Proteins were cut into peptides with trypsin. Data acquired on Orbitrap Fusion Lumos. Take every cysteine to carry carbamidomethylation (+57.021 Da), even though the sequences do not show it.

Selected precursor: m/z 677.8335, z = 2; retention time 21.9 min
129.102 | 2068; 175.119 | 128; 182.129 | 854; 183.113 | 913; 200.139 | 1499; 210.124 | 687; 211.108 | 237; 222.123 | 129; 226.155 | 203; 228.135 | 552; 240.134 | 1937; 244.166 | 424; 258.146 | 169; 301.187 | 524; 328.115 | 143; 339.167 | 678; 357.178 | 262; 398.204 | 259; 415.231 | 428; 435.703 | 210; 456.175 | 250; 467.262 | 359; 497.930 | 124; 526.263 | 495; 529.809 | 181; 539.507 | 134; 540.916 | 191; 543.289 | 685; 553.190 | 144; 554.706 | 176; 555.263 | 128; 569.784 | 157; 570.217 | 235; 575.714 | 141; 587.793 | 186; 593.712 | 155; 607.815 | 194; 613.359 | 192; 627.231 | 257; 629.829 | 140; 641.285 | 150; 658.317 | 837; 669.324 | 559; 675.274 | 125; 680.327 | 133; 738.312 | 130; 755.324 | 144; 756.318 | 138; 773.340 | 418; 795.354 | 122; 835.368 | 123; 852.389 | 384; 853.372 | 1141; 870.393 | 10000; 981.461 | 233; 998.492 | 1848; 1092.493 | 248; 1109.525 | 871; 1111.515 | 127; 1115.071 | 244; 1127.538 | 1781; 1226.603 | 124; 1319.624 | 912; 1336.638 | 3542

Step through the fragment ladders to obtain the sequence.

The precursor appears at m/z 677.8335 with charge 2+; its neutral mass is 1353.652 Da.

For the y series, read from the C-terminus and start from water plus a proton (19.018):
y2 244.166: +225.148 = a gap that may be K + P (this step gives no order)
y3 301.187: +57.021 = G
y4 415.231: +114.044 = N
y5 543.289: +128.058 = Q
y6 658.317: +115.028 = D
y7 773.340: +115.023 = D
y8 870.393: +97.053 = P
y9 998.492: +128.099 = K
y10 1127.538: +129.046 = E
y11 1226.603: +99.065 = V
From the last y ion to the intact peptide (MH+): 128.06 = Q

b series, reading in from the N-terminus, initial value a proton (1.007):
b2 228.135: +227.128 = a gap that may be A + R, or L/I + N, or Q + V (this step gives no order)
b3 357.178: +129.043 = E

From these steps alone: QVEKPDDQNG(225.148 Da).

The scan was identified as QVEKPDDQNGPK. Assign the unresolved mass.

PK weighs 225.148, for the gap of 225.148.
Calculated mass 1353.652 Da; observed 1353.652 Da.

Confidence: confident, 99%
Marked peaks: 129.102 [y1-H2O]; 200.139 [a2]; 210.124 [b2-H2O]; 211.108 [b2-NH3]; 226.155 [y2-H2O]; 228.135 [b2]; 240.134 [int EK-H2O]; 244.166 [y2]; 258.146 [int EK]; 301.187 [y3]; 328.115 [int PDD]; 339.167 [b3-H2O]; 357.178 [b3]; 398.204 [y4-NH3]; 415.231 [y4]; 435.703 [y8++]; 456.175 [int PDDQ]; 467.262 [b4-H2O]; 526.263 [y5-NH3]; 543.289 [y5]; 555.263 [y10-H2O++]; 570.217 [int PDDQN]; 641.285 [y6-NH3]; 658.317 [y6]; 669.324 [precursor-NH3++]; 680.327 [b6-NH3]; 756.318 [y7-NH3]; 773.340 [y7]; 795.354 [b7-NH3]; 852.389 [y8-H2O]; 853.372 [y8-NH3]; 870.393 [y8]; 981.461 [y9-NH3]; 998.492 [y9]; 1109.525 [y10-H2O]; 1127.538 [y10]; 1226.603 [y11]